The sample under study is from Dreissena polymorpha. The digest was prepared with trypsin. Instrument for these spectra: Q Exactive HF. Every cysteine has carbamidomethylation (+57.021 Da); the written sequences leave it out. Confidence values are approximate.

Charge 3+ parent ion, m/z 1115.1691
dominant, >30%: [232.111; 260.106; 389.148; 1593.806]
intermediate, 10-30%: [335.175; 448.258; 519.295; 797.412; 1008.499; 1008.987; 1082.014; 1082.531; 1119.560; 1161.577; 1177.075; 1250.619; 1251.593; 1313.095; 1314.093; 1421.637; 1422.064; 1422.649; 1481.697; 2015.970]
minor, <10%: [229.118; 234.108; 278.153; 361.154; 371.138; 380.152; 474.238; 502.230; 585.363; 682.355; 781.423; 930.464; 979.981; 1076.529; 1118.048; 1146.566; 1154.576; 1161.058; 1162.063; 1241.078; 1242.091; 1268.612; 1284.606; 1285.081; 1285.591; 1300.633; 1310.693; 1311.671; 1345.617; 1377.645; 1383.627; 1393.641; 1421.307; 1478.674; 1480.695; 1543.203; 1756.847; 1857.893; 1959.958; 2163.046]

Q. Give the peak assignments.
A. y2 +MK = 278.153 | y3 +G = 335.175 | y4 +L = 448.258 | y5 +A = 519.295 | y6 +Y = 682.355 | y7 +V = 781.423 | y10 +PFE = 1154.576 | y11 +R = 1310.693 | y14 +PGE = 1593.806 | y14²⁺ = 797.412 | y15 +Y = 1756.847 | y16 +T = 1857.893 | y17²⁺ +T = 979.981 | y18 +G = 2015.970 | y18²⁺ = 1008.499 | y19 +F = 2163.046 | y19²⁺ = 1082.014 | y21²⁺ +SA = 1161.058 | y22²⁺ +C = 1241.078 | y23²⁺ +S = 1284.606 | y24²⁺ +G = 1313.095 | y26²⁺ +GC = 1421.637 | b2 +CV = 260.106 | b3 +E = 389.148 | b4 +I = 502.230 | b3-H2O = 371.138 | a2 = 232.111 | a3 = 361.154 | a4 = 474.238 | int VE = 229.118

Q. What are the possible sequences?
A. CVEIGCGSCSAFGTTYPGERPFEVYALGMK (almost certain)

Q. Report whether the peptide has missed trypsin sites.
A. The peptide contains none.

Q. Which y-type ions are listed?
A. y2, y3, y4, y5, y6, y7, y10, y11, y14, y15, y16, y17, y18, y19, y21, y22, y23, y24 and y26.